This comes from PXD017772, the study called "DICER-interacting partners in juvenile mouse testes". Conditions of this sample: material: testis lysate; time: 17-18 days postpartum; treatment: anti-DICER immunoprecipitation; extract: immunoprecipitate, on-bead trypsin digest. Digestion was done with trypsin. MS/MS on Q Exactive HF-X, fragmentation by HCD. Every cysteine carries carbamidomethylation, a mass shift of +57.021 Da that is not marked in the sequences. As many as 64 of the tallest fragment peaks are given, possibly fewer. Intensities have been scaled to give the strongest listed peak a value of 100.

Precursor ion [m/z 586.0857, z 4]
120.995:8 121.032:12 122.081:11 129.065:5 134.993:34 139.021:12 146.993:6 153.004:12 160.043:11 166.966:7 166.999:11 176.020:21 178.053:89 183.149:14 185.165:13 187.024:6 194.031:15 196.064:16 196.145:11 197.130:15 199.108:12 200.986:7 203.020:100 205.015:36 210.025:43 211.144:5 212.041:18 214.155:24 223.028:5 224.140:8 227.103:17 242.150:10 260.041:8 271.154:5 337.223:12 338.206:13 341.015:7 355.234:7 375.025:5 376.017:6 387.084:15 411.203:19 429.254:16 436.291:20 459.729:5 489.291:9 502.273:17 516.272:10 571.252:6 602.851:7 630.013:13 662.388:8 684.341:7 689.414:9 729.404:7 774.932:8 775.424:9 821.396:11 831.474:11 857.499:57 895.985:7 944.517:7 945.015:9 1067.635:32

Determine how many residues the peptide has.
A total of 20 residues.

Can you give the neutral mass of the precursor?
Applying (m/z − 1.00728) × 4 yields 2340.314 Da.

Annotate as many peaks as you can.
489.291 → y3
689.414 → y5
857.499 → y7
429.254 → y7²⁺
1067.635 → y9
602.851 → y10²⁺
774.932 → y13²⁺
831.474 → y14²⁺
895.985 → y15²⁺
944.517 → y16²⁺
630.013 → y16³⁺
242.150 → b2
355.234 → b3
224.140 → b2-H2O
337.223 → b3-H2O
338.206 → b3-NH3
436.291 → b4-H2O
662.388 → b6-H2O
214.155 → a2
571.252 → internal PELCA
684.341 → internal PELCAI
945.015 → y16²⁺ isotope

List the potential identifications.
{"QILVPELCAIHPIPASLWRK": 0.99}